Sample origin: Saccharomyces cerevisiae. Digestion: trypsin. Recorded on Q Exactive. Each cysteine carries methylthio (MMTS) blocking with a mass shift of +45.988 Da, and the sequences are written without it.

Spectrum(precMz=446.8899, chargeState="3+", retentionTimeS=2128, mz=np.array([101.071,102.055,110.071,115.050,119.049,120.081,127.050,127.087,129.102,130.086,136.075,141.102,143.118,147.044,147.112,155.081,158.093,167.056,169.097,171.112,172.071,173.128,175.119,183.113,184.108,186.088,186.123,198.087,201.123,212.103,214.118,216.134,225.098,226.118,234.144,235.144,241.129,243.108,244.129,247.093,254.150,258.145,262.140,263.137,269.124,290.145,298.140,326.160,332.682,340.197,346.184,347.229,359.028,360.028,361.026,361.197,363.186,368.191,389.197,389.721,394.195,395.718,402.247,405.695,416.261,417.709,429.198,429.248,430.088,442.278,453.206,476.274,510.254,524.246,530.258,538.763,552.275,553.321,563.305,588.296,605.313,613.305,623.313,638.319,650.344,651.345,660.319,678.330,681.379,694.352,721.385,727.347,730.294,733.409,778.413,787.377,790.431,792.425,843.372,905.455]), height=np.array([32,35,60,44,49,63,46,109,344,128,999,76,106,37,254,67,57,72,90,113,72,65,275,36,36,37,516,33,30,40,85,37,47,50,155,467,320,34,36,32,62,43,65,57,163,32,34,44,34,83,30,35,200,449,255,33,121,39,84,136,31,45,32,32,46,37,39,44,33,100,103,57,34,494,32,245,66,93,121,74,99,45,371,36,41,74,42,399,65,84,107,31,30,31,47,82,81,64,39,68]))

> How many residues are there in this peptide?
12 residues in total.

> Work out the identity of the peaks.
{"y_1": 147.11, "y_2": 234.14, "y_3": 347.23, "y_4": 476.27, "y_5": 605.31, "y_6": 733.41, "y_7": 790.43, "y_7^2+": 395.72, "y_8": 905.46, "y_9^2+": 510.25, "y_10^2+": 538.76, "y_11^2+": 588.30, "b_2": 263.14, "y_1-H2O": 129.10, "y_1-NH3": 130.09, "y_2-H2O": 216.13, "a_2": 235.14, "imm E": 102.06, "imm Y": 136.08}

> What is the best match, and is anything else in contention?
YVGNN[Deamidated]GKEEISK, probability 98%

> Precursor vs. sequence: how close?
The mass error is +1.2 ppm, as the calculated m/z is 446.8894.

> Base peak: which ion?
That's imm Y at m/z 136.075, in other words the immonium ion of tyrosine.

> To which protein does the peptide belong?
Tricalbin-3 (TCB3, Q03640), residues 897 to 908.

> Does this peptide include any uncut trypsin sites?
1 skipped, after K7.